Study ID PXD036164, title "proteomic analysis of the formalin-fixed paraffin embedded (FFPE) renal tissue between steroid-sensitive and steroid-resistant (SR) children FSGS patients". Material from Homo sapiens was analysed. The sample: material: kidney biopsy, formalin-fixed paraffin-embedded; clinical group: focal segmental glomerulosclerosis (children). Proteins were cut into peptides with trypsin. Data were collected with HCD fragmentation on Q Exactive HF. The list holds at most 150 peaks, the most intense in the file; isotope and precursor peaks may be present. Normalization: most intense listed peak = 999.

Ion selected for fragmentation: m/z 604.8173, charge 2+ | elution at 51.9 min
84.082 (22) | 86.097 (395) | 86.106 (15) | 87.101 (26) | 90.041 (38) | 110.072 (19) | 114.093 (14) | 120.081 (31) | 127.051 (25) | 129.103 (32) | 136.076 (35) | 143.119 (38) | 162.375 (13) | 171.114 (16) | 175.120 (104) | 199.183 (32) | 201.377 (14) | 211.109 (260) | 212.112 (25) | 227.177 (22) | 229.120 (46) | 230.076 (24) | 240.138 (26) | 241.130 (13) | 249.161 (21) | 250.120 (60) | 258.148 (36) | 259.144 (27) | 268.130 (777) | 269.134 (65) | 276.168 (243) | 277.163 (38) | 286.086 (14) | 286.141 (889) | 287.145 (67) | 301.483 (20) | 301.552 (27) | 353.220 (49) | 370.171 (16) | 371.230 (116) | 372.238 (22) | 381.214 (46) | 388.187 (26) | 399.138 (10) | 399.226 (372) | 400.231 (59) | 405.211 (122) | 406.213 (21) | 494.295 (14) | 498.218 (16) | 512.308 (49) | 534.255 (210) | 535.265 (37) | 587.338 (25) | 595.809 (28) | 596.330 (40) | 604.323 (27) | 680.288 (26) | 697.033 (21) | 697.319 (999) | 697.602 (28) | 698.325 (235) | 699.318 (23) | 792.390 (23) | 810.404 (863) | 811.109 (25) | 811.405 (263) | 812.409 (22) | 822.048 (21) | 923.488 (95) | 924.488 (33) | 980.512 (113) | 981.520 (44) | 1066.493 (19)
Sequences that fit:
- [Formyl]-ISGLIYEETR: high
Modifications: formylation on the N-terminus; Chemical formula: C53H85N13O19; Error: +9.6 ppm; Source protein: Histone H4 (H4C1, P62805); Species: Homo sapiens; Observed mass: 1207.620 Da
Peaks accounted for: imm(L/I) at 86.097, imm(L/I) M+1 at 87.101, a1 at 114.093, imm(Y) at 136.076, int(GL-28) at 143.119, int(GL) at 171.114, y1 at 175.120, int(LI-28) at 199.183, b2-18 at 211.109, b2-18 M+1 at 212.112, int(LI) at 227.177, b2 at 229.120, a3 at 258.148, y2-17 at 259.144, b3-18 at 268.130, b3-18 M+1 at 269.134, y2 at 276.168, b3 at 286.141, b3 M+1 at 287.145, a4 at 371.230, b4-18 at 381.214, y3-17 at 388.187, b4 at 399.226, b4 M+1 at 400.231, y3 at 405.211, y3 M+1 at 406.213, b5-18 at 494.295, b5 at 512.308, y4 at 534.255, precursor-18^2 at 595.809, y5-17 at 680.288, y5 at 697.319, y5 M+1 at 698.325, y6-18 at 792.390, y6 at 810.404, y6 M+1 at 811.405, y6 M+2 at 812.409, y7 at 923.488, y7 M+1 at 924.488, y8 at 980.512, y8 M+1 at 981.520